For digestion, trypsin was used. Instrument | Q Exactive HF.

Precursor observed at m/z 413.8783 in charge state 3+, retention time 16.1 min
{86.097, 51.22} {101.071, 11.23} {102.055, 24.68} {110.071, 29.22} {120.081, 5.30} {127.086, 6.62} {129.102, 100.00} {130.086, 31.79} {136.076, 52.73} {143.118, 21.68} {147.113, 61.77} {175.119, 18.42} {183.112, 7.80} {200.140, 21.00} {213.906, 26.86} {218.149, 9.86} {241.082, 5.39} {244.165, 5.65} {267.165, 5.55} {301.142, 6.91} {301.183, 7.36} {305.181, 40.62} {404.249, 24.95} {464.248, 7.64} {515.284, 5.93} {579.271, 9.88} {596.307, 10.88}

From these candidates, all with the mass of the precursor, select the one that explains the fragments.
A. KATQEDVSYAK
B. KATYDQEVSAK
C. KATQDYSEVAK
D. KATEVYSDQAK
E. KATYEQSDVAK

Answer: B

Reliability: very high
Peak identities: y1 +K at 147.113; y2 +A at 218.149; y3 +S at 305.181; y4 +V at 404.249; b2 +KA at 200.140; b3 +T at 301.183; b4 +Y at 464.248; b5 +D at 579.271; y1-18 at 129.102; y1-17 at 130.086; y5-18 at 515.284; b2-17 at 183.112; imm(Q) at 101.071; imm(E) at 102.055; imm(Y) at 136.076